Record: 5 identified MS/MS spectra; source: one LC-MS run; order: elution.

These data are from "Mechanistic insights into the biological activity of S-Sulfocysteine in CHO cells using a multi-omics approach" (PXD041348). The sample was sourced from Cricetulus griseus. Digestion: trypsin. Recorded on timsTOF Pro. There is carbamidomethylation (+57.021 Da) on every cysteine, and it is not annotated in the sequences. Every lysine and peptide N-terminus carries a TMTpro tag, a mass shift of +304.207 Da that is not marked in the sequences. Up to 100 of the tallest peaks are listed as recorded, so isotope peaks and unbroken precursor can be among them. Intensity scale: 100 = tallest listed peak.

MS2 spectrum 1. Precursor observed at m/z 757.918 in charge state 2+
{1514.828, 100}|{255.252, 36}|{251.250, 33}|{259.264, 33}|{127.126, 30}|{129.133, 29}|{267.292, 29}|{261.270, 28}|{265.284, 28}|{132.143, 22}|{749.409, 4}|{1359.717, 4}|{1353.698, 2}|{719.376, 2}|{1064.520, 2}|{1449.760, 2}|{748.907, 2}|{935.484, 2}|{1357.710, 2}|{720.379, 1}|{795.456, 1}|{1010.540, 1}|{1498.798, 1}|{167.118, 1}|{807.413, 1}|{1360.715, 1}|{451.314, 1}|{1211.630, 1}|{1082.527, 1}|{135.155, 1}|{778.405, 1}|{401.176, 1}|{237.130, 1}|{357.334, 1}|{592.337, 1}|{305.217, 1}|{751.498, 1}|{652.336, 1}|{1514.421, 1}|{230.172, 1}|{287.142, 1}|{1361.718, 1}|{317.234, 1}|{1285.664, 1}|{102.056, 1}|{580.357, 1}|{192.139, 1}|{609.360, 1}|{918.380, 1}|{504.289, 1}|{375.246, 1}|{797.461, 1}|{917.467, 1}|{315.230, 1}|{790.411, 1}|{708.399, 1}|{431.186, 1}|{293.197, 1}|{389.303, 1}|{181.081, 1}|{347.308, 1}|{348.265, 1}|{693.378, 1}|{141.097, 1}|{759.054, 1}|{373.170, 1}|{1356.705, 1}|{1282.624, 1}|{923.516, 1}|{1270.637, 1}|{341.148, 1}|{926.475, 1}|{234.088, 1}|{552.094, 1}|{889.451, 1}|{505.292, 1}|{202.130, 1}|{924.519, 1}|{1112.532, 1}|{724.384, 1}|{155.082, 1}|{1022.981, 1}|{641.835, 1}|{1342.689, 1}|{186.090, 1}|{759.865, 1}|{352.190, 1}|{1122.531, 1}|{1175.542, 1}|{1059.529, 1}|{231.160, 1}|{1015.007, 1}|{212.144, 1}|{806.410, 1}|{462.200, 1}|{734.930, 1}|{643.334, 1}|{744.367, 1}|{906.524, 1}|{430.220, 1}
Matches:
1. AESQSQEK, 90%
Explained intensity: 46%
Bonds covered: 6 of 7
Order not shown by the fragments: A1-E2
Ion assignments: 1514.83 (precursor+) | 127.13 (reporter ion) | 129.13 (reporter ion) | 132.14 (reporter ion) | 749.41 (precursor-NH3++) | 1064.52 (b7+) | 748.91 (precursor-H2O++) | 935.48 (b6+) | 795.46 (y4+) | 1010.54 (y6+) | 807.41 (b5+) | 451.31 (y1+) | 135.16 (reporter ion) | 592.34 (b3+) | 305.22 (whole tag) | 102.06 (Imm-E) | 580.36 (y2+) | 917.47 (b6-H2O+) | 923.52 (y5+) | 924.52 (y5+ isotope)

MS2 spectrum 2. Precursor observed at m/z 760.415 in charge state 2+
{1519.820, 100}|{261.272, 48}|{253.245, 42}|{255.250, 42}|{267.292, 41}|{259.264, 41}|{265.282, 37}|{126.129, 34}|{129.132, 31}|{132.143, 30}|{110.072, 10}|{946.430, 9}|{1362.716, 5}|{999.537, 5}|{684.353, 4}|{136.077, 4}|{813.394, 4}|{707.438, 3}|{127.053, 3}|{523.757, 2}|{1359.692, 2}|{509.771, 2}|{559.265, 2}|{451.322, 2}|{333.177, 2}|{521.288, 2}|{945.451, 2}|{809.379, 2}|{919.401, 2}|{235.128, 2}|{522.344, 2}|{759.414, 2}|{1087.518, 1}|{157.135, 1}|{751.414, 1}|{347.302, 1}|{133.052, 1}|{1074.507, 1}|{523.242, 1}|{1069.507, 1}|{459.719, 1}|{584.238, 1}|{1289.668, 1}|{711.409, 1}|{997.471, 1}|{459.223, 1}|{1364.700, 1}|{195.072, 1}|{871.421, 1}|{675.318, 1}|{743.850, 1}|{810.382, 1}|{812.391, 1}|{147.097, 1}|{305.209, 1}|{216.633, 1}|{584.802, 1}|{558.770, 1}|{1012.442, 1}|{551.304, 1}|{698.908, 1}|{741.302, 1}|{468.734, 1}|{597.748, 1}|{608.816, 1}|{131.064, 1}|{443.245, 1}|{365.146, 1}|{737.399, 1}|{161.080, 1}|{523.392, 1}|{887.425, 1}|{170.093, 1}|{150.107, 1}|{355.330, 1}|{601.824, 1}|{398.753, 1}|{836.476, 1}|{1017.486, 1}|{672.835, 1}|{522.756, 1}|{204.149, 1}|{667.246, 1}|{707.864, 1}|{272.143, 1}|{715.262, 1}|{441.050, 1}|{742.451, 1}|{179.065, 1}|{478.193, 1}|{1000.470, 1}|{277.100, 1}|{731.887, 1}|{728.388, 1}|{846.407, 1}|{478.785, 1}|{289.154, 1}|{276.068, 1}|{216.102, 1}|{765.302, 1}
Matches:
1. TDYEGQAK, 90%
Explained intensity: 39%
Bonds covered: 4 of 7
Source protein: Acylglycerol kinase, mitochondrial (Agk, G3HGK7)
Protein positions: 100-107
Organism: Cricetulus griseus
Order not shown by the fragments: T1-D2, G5-A7
Ion assignments: 1519.82 (precursor+) | 126.13 (reporter ion) | 129.13 (reporter ion) | 132.14 (reporter ion) | 999.54 (y6+) | 684.35 (b3+) | 136.08 (Imm-Y) | 813.39 (b4+) | 707.44 (y4+) | 451.32 (y1+) | 521.29 (b2+) | 751.41 (precursor-H2O++) | 1069.51 (b7+) | 836.48 (y5+)

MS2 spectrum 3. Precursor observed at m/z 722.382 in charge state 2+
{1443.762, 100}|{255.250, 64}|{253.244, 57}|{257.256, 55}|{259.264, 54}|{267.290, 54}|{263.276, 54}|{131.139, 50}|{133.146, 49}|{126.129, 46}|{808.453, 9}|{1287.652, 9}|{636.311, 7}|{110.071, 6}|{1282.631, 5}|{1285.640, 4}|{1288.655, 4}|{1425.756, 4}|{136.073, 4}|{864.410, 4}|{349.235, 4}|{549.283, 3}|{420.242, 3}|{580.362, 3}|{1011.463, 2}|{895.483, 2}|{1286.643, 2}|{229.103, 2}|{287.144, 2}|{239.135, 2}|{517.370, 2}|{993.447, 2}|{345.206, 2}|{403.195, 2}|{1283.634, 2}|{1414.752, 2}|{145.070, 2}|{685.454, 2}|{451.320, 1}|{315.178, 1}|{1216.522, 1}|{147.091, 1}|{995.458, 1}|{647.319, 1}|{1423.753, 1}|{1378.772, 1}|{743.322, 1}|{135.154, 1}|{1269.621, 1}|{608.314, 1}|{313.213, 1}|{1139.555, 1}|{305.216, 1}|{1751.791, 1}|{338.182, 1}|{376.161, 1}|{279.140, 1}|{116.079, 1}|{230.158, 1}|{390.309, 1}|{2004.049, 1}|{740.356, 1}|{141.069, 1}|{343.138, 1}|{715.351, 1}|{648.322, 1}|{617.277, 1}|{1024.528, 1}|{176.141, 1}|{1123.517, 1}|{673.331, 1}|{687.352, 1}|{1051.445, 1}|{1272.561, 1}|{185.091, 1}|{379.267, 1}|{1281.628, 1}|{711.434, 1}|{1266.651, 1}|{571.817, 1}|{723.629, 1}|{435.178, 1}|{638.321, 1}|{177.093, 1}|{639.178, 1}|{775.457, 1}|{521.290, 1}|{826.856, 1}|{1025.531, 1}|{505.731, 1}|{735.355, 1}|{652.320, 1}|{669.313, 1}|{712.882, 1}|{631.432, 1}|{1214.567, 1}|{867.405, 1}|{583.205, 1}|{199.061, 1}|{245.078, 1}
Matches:
1. DESPMEK, 90%
Explained intensity: 39%
Bonds covered: 5 of 6
Order not shown by the fragments: P4-M5
Ion assignments: 1443.76 (precursor+) | 131.14 (reporter ion) | 133.15 (reporter ion) | 126.13 (reporter ion) | 808.45 (y4+) | 636.31 (b3+) | 864.41 (b5+) | 549.28 (b2+) | 420.24 (b1+) | 580.36 (y2+) | 895.48 (y5+) | 993.45 (b6+) | 451.32 (y1+) | 135.15 (reporter ion) | 608.31 (a3+) | 305.22 (whole tag) | 715.35 (b4-H2O+) | 1024.53 (y6+) | 521.29 (a2+) | 1025.53 (y6+ isotope)

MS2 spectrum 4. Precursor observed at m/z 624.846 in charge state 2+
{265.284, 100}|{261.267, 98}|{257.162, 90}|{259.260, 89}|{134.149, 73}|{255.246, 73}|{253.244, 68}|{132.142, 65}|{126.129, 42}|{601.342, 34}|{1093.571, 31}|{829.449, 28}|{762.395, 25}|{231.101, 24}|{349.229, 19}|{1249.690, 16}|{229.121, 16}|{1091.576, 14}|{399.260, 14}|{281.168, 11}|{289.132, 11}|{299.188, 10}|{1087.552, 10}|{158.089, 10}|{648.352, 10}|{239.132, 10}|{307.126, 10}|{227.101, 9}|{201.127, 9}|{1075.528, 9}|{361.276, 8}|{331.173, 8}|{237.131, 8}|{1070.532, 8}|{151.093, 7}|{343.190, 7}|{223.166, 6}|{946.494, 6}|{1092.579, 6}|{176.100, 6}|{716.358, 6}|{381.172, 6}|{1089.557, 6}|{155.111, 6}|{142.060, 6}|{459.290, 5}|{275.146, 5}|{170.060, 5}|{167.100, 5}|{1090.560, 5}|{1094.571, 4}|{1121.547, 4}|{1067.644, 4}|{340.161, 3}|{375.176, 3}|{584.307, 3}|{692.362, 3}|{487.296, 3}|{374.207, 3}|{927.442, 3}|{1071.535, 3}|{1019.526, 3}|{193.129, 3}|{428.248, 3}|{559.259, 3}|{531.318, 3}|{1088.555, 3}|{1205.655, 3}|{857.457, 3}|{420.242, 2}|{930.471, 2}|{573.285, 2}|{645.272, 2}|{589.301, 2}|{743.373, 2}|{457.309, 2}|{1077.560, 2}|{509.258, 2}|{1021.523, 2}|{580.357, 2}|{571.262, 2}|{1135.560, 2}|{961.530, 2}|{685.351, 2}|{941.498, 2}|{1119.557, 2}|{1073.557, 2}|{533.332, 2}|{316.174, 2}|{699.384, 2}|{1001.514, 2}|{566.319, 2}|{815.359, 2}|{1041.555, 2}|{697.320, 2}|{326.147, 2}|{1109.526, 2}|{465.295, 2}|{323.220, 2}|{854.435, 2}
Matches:
1. DIDNLAQR, 90%
Explained intensity: 24%
Bonds covered: 5 of 7
Order not shown by the fragments: A6-R8
Ion assignments: 134.15 (reporter ion) | 132.14 (reporter ion) | 126.13 (reporter ion) | 601.34 (y5+) | 829.45 (y7+) | 762.40 (b4+) | 648.35 (b3+) | 716.36 (y6+) | 584.31 (y5-NH3+) | 487.30 (y4+) | 374.21 (y3+) | 857.46 (b5-H2O+) | 420.24 (b1+) | 533.33 (b2+)

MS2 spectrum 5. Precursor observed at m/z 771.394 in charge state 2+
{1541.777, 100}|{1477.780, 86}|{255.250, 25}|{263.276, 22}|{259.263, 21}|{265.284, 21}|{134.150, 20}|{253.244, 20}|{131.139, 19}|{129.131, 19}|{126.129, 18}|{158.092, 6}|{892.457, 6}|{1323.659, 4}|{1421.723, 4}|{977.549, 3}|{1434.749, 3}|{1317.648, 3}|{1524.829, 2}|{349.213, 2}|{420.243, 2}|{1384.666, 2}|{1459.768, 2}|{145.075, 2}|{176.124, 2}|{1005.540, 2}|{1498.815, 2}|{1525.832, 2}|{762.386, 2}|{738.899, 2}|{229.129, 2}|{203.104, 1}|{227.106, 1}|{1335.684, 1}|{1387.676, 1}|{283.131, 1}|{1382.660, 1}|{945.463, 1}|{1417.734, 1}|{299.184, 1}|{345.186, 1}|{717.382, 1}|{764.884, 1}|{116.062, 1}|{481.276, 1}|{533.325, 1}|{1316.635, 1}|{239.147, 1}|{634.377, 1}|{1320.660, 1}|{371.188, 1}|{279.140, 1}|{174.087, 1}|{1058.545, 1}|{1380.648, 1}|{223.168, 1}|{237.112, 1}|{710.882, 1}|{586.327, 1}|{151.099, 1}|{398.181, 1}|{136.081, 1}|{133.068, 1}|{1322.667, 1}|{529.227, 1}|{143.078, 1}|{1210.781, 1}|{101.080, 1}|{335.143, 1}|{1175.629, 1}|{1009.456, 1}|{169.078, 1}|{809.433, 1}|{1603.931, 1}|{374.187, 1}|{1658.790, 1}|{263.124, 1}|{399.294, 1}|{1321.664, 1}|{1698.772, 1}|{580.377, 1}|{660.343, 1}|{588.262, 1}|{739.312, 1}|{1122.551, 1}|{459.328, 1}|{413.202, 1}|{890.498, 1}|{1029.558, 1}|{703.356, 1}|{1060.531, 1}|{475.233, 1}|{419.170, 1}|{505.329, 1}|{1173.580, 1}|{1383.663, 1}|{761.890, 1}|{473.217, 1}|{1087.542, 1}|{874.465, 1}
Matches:
1. DITEEIM(ox)SGAR, 90%
Explained intensity: 43%
Bonds covered: 5 of 10
Order not shown by the fragments: M7-R11
Ion assignments: 1541.78 (precursor+) | 134.15 (reporter ion) | 131.14 (reporter ion) | 129.13 (reporter ion) | 126.13 (reporter ion) | 158.09 (y1-NH3+) | 892.46 (b5+) | 977.55 (a6+) | 420.24 (b1+) | 1005.54 (b6+) | 762.39 (precursor-H2O++) | 229.13 (y2-NH3+) | 945.46 (y9-CH4SO+) | 533.33 (b2+) | 634.38 (b3+) | 1058.55 (y10-CH4SO+) | 586.33 (y6-CH4SO+) | 1009.46 (y9+) | 1122.55 (y10+) | 505.33 (a2+)